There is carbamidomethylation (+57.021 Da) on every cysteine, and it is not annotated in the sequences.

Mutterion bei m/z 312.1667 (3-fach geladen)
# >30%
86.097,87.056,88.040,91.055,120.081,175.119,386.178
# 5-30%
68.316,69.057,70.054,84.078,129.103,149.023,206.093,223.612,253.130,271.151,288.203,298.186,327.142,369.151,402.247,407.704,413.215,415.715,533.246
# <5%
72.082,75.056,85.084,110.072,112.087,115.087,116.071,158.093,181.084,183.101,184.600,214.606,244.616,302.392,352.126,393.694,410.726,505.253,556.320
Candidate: NRDFNIR
Certainty: very strong, 99%
Alternative assignments: none close
Formula: C39H63N15O12
Precursor error: +0.2 ppm
Cleavages seen: 6 of 6
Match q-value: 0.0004
Precursor neutral mass: 933.478 Da
Fragment ions: imm. L/I (86.10); a(1) (87.06); imm. D (88.04); imm. R-17 (112.09); imm. F (120.08); y(1)-17 (158.09); y(1) (175.12); b(2) (271.15); y(2) (288.20); b(3)-17 (369.15); b(3) (386.18); y(3) (402.25); y(6)^2 (410.73); a(4) (505.25); b(4) (533.25)

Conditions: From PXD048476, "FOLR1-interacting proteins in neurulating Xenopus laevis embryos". Origin (species): Xenopus laevis. The proteins had been digested by trypsin. Measured on Q Exactive.